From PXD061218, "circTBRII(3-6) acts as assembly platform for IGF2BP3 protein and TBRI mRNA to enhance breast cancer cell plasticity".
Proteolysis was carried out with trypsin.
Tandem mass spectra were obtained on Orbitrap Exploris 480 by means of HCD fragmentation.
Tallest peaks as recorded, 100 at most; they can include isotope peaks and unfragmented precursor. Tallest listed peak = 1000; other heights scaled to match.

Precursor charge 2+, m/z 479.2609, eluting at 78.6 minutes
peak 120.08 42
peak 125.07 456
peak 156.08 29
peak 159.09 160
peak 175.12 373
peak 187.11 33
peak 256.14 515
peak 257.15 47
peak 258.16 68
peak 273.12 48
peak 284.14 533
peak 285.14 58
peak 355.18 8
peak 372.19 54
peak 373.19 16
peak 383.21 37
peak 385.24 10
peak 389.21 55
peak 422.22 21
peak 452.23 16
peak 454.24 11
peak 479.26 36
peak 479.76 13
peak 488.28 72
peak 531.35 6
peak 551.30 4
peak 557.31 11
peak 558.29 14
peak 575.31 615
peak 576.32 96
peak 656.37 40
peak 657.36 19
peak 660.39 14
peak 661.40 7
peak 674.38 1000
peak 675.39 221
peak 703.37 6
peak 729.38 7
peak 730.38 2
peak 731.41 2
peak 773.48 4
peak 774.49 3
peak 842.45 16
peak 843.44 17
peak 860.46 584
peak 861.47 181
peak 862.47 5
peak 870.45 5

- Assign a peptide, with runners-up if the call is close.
  PWVSVVDR (99%)

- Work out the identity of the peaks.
  Imm-W = 159.09 | y1 = 175.12 | int VS = 187.11 | a2 = 256.14 | a2+i = 257.15 | y2-NH3 = 273.12 | b2 = 284.14 | b2+i = 285.14 | int WVS-H2O = 355.18 | y3-NH3 = 372.19 | int WVS = 373.19 | b3 = 383.21 | int VSVV = 385.24 | y3 = 389.21 | y7-NH3^2 = 422.22 | b4-H2O = 452.23 | parent^2 = 479.26 | parent^2+i = 479.76 | y4 = 488.28 | b5-H2O = 551.30 | y5-H2O = 557.31 | y5-NH3 = 558.29 | y5 = 575.31 | y5+i = 576.32 | y6-H2O = 656.37 | y6-NH3 = 657.36 | y6 = 674.38 | y6+i = 675.39 | y7-H2O = 842.45 | y7-NH3 = 843.44 | y7 = 860.46 | y7+i = 861.47 | y7+2i = 862.47

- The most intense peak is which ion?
  That peak, m/z 674.38, is y6: the last 6 residues (VSVVDR), charge 1+.

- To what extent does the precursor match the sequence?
  The calculated m/z equals 479.2613; accordingly, the error equals -0.7 ppm.

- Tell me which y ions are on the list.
  y1, y3, y4, y5, y6 and y7.

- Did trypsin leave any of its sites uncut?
  No site was missed.